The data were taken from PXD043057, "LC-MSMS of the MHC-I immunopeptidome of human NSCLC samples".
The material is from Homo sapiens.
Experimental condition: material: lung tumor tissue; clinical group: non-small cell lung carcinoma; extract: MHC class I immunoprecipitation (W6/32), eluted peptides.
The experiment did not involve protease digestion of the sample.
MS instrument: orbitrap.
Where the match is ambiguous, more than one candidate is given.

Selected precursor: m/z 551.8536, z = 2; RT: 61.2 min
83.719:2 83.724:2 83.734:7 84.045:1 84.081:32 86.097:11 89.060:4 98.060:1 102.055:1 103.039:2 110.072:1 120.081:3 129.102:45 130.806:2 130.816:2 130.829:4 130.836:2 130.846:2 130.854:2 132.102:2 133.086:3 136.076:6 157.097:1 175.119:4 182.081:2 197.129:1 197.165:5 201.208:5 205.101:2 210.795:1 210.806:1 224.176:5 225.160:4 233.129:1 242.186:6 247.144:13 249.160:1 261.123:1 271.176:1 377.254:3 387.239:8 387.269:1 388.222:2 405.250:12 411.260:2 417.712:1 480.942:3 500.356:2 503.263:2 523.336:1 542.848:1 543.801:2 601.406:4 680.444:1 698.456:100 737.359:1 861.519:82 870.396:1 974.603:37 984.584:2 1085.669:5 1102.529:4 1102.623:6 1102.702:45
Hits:
1. KLYPTLVIR	99%
Formula: C53H91N13O12 | Calculated monoisotopic mass: 1101.6910 Da | Intensity explained: 71% | Bonds covered: 7 of 8 | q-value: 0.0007 | Protein: Elongator complex protein 3 (ELP3, Q9H9T3) | Location: 316-324 | Species: Homo sapiens | Measured neutral mass: 1101.693 Da
Peak annotations:
* 175.119 = y1+ +R
* 387.269 = y3+ +VI
* 500.356 = y4+ +L
* 601.406 = y5+ +T
* 698.456 = y6+ +P
* 861.519 = y7+ +Y
* 974.603 = y8+ +L
* 242.186 = b2+ +KL
* 405.250 = b3+ +Y
* 271.176 = y2-NH3+
* 680.444 = y6-H2O+
* 224.176 = b2-H2O+
* 225.160 = b2-NH3+
* 387.239 = b3-H2O+
* 388.222 = b3-NH3+
* 377.254 = a3+
* 542.848 = precursor-H2O++
* 1102.702 = precursor+
* 233.129 = internal YP-CO
* 261.123 = internal YP
* 411.260 = internal PTLV
* 84.081 = imm(K-NH3)
* 86.097 = imm(L/I)
* 136.076 = imm(Y)